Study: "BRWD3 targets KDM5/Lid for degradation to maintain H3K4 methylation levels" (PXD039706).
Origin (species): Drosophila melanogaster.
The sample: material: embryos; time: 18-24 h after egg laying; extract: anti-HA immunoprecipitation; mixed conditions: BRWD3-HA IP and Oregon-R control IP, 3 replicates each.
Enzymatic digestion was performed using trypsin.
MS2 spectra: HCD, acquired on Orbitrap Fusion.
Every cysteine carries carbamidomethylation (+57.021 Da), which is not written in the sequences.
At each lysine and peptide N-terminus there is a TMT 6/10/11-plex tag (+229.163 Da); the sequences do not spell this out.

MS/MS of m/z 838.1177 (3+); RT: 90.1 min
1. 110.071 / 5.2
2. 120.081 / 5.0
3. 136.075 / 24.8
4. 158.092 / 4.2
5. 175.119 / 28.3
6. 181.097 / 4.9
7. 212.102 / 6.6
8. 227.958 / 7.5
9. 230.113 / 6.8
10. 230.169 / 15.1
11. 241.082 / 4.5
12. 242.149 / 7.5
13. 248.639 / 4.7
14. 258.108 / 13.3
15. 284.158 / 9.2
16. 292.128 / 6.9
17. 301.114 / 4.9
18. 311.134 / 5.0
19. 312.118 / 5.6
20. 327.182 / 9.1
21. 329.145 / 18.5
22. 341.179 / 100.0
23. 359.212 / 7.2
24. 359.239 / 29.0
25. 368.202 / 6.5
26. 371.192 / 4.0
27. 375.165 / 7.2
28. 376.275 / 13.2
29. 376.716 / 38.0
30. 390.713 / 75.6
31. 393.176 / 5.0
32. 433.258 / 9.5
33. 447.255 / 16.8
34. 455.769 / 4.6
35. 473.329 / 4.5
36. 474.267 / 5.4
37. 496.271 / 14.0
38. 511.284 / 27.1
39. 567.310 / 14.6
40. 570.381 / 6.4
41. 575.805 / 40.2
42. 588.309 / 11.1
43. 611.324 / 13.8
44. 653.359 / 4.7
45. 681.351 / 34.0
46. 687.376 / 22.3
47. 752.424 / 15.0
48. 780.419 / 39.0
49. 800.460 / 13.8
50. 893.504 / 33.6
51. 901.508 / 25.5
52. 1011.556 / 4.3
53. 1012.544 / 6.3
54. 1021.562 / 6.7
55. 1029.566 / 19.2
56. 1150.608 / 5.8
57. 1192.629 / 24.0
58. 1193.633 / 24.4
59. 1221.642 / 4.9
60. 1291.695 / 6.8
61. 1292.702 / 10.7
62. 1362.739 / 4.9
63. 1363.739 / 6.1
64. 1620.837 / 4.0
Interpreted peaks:
175.119 → y1 +R
359.239 → y3 +AI
474.267 → y4 +D
588.309 → y5 +N
687.376 → y6 +V
800.460 → y7 +I
901.508 → y8 +T
1029.566 → y9 +Q
1192.629 → y10 +Y
1291.695 → y11 +V
1362.739 → y12 +A
359.212 → b1 +E
496.271 → b2 +H
248.639 → b2^2+
567.310 → b3 +A
284.158 → b3^2+
681.351 → b4 +N
341.179 → b4^2+
780.419 → b5 +V
390.713 → b5^2+
893.504 → b6 +I
447.255 → b6^2+
1021.562 → b7 +Q
511.284 → b7^2+
1150.608 → b8 +E
575.805 → b8^2+
1221.642 → b9 +A
611.324 → b9^2+
158.092 → y1-NH3
1011.556 → y9-H2O
1012.544 → y9-NH3
653.359 → a4
752.424 → a5
212.102 → QT-H2O internal
230.113 → QT internal
242.149 → IQ internal
258.108 → QE internal
292.128 → YQ internal
301.114 → NDA internal
311.134 → QEA-H2O internal
329.145 → QEA internal
371.192 → IQE internal
375.165 → YQT-H2O internal
393.176 → YQT internal
110.071 → immonium H
136.075 → immonium Y
230.169 → intact tag
1193.633 → y10 iso1
1292.702 → y11 iso1
1363.739 → y12 iso1
Leading candidate: EHANVIQEAVYQTIVNDAIR
Confidence in the match: near certain
Lower-ranked matches: -
Chemical formula: C107[13C]4H179N30[15N]O35; Precursor mass error: +1.1 ppm; Share of listed intensity explained: 87%; Bonds covered: 18 of 19; From protein: Isocitrate dehydrogenase (NAD(+)) 3 non-catalytic subunit gamma, isoform A (Idh3g, Q8MT18); Protein's organism: Drosophila melanogaster; Observed mass: 2511.331 Da; Order not fixed by the main ion series: A18-I19